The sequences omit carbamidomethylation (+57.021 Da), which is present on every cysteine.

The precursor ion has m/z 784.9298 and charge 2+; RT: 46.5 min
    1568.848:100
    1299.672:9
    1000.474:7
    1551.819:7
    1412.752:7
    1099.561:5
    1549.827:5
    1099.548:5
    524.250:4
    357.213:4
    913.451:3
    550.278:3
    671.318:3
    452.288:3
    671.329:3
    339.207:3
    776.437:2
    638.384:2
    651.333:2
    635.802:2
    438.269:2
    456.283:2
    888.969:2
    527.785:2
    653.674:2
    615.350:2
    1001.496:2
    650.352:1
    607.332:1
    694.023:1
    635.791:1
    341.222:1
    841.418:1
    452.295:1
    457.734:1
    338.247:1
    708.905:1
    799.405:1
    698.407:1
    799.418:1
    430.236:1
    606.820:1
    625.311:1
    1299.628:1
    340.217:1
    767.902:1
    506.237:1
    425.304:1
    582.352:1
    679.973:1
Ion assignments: b4-H2O+ = 339.207; b4+ = 357.213; b5-H2O+ = 452.288; y4-H2O+ = 506.237; y4+ = 524.250; y9++ = 550.278; y10++ = 606.820; b7-H2O+ = 638.384; y5+ = 671.318; y6+ = 799.405; y7+ = 913.451; y8+ = 1000.474; y9+ = 1099.548; y11+ = 1299.672; y12+ = 1412.752; prec+ = 1568.848
Matches:
  GVISLVSNKFSFDR: 99%
Formula: C71H113N19O21; Calculated mass: 1567.8358 Da; Error: +5.9 ppm; Bond coverage: 9 of 13; Protein: YceI family protein (D1632_13960, A0A3M7L7F7); Protein's organism: Chryseobacterium nematophagum; Precursor neutral mass: 1567.845 Da

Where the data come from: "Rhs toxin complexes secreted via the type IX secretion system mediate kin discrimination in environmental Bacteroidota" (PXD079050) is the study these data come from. The origin of the sample is Chryseobacterium nematophagum. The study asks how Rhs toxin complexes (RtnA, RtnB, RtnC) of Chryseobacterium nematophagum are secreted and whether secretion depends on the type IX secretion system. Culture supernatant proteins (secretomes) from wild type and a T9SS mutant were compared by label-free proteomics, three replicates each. The protease here was trypsin. Data acquired on timsTOF HT.